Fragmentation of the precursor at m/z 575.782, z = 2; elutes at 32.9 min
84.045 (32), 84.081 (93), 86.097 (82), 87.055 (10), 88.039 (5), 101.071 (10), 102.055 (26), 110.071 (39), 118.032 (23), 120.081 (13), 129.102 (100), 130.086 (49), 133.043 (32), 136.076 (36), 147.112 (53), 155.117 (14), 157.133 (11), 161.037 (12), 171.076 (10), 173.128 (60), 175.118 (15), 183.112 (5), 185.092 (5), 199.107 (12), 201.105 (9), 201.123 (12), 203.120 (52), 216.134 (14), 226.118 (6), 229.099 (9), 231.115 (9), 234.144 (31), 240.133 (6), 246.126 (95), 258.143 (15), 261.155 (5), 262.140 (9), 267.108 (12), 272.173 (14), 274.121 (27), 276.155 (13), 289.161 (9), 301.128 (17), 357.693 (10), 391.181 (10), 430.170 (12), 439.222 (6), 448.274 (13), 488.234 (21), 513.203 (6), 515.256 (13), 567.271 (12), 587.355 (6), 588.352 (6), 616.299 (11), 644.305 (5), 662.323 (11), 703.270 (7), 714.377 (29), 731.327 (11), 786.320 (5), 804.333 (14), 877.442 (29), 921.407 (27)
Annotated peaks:
147.112  y1 +K
234.144  y2 +S
448.274  y4 +TL
289.161  y5²⁺ +E
714.377  y6 +H
357.693  y6²⁺
877.442  y7 +Y
439.222  y7²⁺
274.121  b2 +C(+57.02)L
804.333  b6
129.102  y1-H2O
130.086  y1-NH3
216.134  y2-H2O
786.320  b6-H2O
133.043  a1
246.126  a2
567.271  precursor-NH3²⁺
173.128  int. LS-CO
183.112  int. LS-H2O
201.123  int. LS
267.108  int. HE
301.128  int. YH
430.170  int. YHE
84.045  imm(E-H2O)
84.081  imm(K-NH3)
86.097  imm(L/I)
102.055  imm(E)
110.071  imm(H)
136.076  imm(Y)
Assignment: C(+57.02)LYHETLSK - 99%
Modified residues: carbamidomethylation on C1 | Molecular formula: C50H79N13O16S | Theoretical neutral mass: 1149.5488 Da | Bonds covered: 7 of 8 | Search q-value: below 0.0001 | From protein: B30.2/SPRY domain-containing protein (MEDL_60654, A0A8S3UXC0) | Location: 401-409 | Species: Mytilus edulis | Order not fixed by the main ion series: C1-L2

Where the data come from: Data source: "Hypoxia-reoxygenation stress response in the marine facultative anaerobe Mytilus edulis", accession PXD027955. The origin of the sample is Mytilus edulis. Recorded for this sample: material: digestive gland mitochondria; extract: phosphoprotein enrichment; treatment: normoxic control. The protease here was trypsin. The instrument was Q Exactive.